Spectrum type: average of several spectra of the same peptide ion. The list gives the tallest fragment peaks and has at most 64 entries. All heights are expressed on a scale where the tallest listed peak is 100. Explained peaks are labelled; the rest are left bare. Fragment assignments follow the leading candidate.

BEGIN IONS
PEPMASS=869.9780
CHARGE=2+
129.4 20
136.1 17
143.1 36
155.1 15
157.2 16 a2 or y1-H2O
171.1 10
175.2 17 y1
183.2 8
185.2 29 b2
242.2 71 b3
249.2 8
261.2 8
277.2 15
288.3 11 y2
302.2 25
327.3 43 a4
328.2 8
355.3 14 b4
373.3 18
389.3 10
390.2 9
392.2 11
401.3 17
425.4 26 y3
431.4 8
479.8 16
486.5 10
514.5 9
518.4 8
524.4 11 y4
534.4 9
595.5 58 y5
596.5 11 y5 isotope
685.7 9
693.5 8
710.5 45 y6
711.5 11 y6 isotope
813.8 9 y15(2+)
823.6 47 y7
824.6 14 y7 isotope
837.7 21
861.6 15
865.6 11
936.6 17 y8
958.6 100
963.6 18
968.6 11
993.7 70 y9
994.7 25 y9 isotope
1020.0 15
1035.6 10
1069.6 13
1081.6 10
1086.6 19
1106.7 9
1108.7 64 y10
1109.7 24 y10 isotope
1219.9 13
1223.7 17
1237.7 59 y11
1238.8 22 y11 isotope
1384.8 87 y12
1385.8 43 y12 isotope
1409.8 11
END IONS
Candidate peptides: {"LAGIFEDGLIDAVHLR": "99%"}
Mods: none
Calculated mass: 1737.9414 Da
Intensity explained: 58%
Backbone bonds with an ion: 15 of 15
Order taken from the database: none

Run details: The sample originates from Zea mays. These are HCD spectra. The fragment scans are low resolution (about ±0.5 m/z).